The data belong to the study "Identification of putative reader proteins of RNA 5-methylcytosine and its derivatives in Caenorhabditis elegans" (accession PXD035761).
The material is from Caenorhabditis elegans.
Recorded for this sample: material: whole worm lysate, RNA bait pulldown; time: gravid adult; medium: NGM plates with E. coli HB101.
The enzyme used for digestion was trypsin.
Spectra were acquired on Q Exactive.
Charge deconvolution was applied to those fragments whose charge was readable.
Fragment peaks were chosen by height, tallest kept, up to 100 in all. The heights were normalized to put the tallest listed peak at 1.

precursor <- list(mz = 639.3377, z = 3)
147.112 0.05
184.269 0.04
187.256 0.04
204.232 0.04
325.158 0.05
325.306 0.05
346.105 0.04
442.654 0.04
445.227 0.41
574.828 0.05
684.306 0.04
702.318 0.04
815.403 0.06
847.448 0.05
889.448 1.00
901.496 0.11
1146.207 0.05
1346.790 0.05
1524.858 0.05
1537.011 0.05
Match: NLQQSMILVPMQTEGVK 0.90
Mods: none | Share of listed intensity explained: 74% | Protein match: Acyl-CoA dehydrogenase family member 11 (acds-10, O01590) | Residues: 777-793 | Taxon: Caenorhabditis elegans
Peak identities: 147.112 (y1); 445.227 (y8²⁺); 684.306 (b6-H2O); 702.318 (b6); 815.403 (b7); 889.448 (y8); 901.496 (y16²⁺)